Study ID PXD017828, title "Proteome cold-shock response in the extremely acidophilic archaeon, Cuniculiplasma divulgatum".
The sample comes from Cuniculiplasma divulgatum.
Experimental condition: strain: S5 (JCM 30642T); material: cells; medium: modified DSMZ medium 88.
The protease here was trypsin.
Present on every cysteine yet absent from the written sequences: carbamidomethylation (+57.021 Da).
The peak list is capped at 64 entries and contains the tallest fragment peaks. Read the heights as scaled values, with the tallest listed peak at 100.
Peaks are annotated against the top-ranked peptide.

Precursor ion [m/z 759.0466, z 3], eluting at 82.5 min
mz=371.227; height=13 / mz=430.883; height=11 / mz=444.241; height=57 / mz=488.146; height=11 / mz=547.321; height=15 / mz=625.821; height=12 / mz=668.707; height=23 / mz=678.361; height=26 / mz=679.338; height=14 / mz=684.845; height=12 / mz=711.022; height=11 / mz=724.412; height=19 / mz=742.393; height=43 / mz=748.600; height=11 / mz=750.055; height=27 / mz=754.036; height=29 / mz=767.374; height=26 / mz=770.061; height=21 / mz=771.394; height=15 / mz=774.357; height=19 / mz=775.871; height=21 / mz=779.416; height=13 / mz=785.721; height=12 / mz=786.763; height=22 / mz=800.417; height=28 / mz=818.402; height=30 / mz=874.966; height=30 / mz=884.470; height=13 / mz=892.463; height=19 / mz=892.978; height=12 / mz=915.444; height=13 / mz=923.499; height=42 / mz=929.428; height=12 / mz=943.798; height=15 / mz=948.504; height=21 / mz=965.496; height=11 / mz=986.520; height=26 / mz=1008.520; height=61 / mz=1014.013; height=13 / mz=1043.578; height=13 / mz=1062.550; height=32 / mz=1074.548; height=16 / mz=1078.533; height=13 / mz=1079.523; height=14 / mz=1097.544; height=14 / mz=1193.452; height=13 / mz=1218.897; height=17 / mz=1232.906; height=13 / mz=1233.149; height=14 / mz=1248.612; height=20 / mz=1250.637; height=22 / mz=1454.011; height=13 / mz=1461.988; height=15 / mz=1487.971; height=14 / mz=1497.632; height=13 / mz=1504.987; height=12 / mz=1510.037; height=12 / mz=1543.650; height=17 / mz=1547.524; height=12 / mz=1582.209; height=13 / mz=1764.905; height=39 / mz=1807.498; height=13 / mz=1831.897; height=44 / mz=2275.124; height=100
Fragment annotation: 444.241: y4, 771.394: y7 +NNV, 884.470: y8 +L, 774.357: b7, 1831.897: b17, 678.361: y12-H2O^2, 742.393: y14-H2O^2
What it could be:
1) MLEESIAAGVENFLNNVPEAK: about even, 60%
Observed mass: 2274.118 Da